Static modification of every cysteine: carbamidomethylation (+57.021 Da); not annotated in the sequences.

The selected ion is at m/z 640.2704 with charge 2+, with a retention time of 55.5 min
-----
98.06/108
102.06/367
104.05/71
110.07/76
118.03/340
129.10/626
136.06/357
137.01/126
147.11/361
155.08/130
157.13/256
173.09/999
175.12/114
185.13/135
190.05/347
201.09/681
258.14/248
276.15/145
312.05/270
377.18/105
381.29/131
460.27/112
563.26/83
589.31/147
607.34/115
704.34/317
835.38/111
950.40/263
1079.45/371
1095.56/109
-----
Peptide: AEEDMDEALEK (0.50); AEEDMDEAIEK (0.50)
I/L variants: identical fragment masses.
Measured neutral mass: 1278.526 Da
Labelled peaks (best match):
- a2, 173.09
- b2, 201.09
- y1-18, 129.10
- y9, 1079.45
- immonium E, 102.06
- y1, 147.11
- y6, 704.34
- internal-AL-28, 157.13
- y2-18, 258.14
- y5, 589.31
- y2, 276.15
- internal-AL, 185.13
- y4, 460.27
- y7, 835.38
- immonium M, 104.05

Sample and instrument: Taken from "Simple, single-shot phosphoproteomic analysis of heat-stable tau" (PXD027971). Species in the dataset: Macaca mulatta and Rattus norvegicus. Conditions of this sample: material: dorsolateral prefrontal cortex; time: 28.6 years of age; age group: aged; extract: heat-stable fraction, total lysate (unenriched). Enzyme used for proteolysis: trypsin. The experiment used Q Exactive as its mass spectrometer.